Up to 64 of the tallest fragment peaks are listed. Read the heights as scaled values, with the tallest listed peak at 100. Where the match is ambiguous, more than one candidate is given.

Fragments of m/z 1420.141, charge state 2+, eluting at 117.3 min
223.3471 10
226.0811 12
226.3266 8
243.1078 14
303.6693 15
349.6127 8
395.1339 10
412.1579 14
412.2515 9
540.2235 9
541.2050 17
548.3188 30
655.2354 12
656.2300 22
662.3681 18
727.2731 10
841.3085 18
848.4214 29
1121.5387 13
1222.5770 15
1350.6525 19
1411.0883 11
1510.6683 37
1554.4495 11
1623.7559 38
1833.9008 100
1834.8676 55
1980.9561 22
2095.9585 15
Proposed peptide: QNWEDADFPILC[+57.0215]QTC[+57.0215]LGENPYIR
Estimated probability: 99%
Other contenders: none
Elemental formula: C124H183N33O40S2
Share of listed intensity explained: 77%
Backbone bonds with an ion: 12 of 22
Source protein: Pre-mRNA-splicing factor RBM22 (RBM22, Q9NW64)
Residues: 13-35
Taxon: Homo sapiens
Ions assigned:
* 226.0811 = b2-NH3
* 243.1078 = b2
* 412.1579 = b3-NH3
* 540.2235 = b4-H2O
* 541.2050 = b4-NH3
* 548.3188 = y4
* 655.2354 = b5-H2O
* 656.2300 = b5-NH3
* 662.3681 = y5
* 727.2731 = b6-NH3
* 841.3085 = b7-H2O
* 848.4214 = y7
* 1121.5387 = y9
* 1222.5770 = y10
* 1350.6525 = y11
* 1510.6683 = y12
* 1623.7559 = y13
* 1833.9008 = y15
* 1980.9561 = y16
* 2095.9585 = y17

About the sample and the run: Organisms in this study: Caenorhabditis elegans and Homo sapiens. Protease: trypsin. The fragmentation method was HCD, and the measurements were made on Q Exactive HF.